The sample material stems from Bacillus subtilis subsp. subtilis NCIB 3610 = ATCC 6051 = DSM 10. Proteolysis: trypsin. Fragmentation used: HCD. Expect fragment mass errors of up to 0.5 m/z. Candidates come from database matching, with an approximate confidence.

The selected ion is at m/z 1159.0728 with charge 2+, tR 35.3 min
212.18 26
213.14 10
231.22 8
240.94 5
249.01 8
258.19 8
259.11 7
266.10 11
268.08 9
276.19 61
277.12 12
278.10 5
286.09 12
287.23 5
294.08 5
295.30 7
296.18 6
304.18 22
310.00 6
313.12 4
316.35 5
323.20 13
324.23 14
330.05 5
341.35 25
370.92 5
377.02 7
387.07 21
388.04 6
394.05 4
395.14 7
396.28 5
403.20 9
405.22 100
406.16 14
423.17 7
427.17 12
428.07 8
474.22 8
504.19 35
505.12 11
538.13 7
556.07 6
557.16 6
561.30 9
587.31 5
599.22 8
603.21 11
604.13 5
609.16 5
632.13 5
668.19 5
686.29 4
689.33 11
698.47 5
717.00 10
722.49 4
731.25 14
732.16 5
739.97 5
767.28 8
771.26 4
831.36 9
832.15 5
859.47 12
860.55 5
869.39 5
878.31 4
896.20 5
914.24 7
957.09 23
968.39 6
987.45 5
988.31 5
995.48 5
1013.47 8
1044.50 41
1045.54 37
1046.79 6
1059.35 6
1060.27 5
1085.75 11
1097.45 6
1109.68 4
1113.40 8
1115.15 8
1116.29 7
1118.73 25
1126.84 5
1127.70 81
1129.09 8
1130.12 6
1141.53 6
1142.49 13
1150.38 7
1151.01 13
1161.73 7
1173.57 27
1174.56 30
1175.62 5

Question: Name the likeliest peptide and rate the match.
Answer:
- M(+15.99)KEPTLDEALEGQQQVTVER [very strong, 99%]

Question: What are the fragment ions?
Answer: 258.19 is b2-H2O, 276.19 is b2, 286.09 is y2-H2O, 304.18 is y2, 387.07 is b3-H2O, 403.20 is y3, 405.22 is b3, 406.16 is b3 iso1, 474.22 is a4, 504.19 is y4, 505.12 is y4 iso1, 603.21 is b5 or y5, 698.47 is b6-H2O, 731.25 is y6, 732.16 is y6 iso1, 831.36 is b7, 859.47 is y7, 860.55 is y7 iso1, 957.09 is y17^2, 987.45 is y8, 1013.47 is b9-H2O, 1044.50 is y9, 1085.75 is y19^2, 1173.57 is y10

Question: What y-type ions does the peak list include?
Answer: y2, y3, y4, y6, y7, y8, y9, y10, y17 and y19.

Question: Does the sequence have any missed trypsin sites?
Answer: Count: 1. Location: after K2.

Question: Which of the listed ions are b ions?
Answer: b2, b3 and b7.